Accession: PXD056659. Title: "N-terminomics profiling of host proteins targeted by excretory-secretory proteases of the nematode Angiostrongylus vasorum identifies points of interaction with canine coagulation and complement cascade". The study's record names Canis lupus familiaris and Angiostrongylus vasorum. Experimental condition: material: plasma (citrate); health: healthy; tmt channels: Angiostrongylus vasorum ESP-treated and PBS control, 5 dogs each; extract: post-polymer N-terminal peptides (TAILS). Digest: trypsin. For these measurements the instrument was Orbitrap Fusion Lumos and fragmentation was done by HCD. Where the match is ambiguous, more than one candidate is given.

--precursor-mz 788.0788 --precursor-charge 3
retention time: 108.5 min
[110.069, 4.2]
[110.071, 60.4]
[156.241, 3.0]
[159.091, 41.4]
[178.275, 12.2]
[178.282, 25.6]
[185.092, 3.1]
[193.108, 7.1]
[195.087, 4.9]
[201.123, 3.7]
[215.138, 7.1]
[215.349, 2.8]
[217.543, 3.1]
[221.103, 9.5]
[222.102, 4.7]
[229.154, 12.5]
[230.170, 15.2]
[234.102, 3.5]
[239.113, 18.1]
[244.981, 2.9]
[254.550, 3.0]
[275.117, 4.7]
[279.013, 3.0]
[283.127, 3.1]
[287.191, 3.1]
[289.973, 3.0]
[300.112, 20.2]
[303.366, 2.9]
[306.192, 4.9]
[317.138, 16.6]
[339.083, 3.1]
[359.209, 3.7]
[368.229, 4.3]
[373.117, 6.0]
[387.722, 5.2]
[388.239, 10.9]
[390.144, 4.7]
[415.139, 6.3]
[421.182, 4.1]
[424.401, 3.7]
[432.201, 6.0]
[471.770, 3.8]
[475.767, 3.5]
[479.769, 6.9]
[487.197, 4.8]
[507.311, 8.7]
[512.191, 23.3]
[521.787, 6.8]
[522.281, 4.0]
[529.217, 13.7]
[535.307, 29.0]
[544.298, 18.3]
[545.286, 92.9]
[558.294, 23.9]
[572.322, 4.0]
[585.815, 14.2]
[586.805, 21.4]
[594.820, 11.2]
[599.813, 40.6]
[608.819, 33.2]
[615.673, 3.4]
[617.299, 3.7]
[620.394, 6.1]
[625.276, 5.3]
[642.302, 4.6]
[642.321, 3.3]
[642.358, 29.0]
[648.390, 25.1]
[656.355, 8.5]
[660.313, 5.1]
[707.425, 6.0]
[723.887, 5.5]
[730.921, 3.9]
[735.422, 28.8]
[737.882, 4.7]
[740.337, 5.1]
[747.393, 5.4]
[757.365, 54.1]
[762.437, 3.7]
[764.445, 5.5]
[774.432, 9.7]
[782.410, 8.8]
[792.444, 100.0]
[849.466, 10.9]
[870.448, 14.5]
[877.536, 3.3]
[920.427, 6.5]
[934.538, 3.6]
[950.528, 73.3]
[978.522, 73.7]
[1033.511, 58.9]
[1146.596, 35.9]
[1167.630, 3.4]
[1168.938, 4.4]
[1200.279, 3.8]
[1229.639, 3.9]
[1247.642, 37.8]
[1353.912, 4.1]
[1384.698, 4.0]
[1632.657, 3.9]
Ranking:
1. [TMT6plex]-GTFLSGWHTIYLPDC[Carbamidomethyl]RPL | 99%
Mass error: +0.1 ppm; Share of listed intensity explained: 72%; Measured neutral mass: 2361.215 Da; Specificity: one end was not made by the enzyme; Order not shown by the fragments: C15-R16, P17-L18
Annotation:
229.154  y2
545.286  y4
660.313  y5
757.365  y6
870.448  y7
1033.511  y8
1146.596  y9
1247.642  y10
1384.698  y11
287.191  b1
388.239  b2
535.307  b3
648.390  b4
735.422  b5
792.444  b6
978.522  b7
558.294  b8(2+)
608.819  b9(2+)
368.229  y3-NH3
642.302  y5-H2O
740.337  y6-NH3
1229.639  y10-H2O
774.432  b6-H2O
599.813  b9-H2O(2+)
656.355  b10-H2O(2+)
737.882  b11-H2O(2+)
507.311  a3
620.394  a4
707.425  a5
764.445  a6
950.528  a7
201.123  internal LS
215.138  internal TI
221.103  internal HT-H2O
239.113  internal HT
317.138  internal C[Carbamidomethyl]R
373.117  internal PDC[Carbamidomethyl]
529.217  internal PDC[Carbamidomethyl]R
110.071  Imm-H
159.091  Imm-W
230.170  whole tag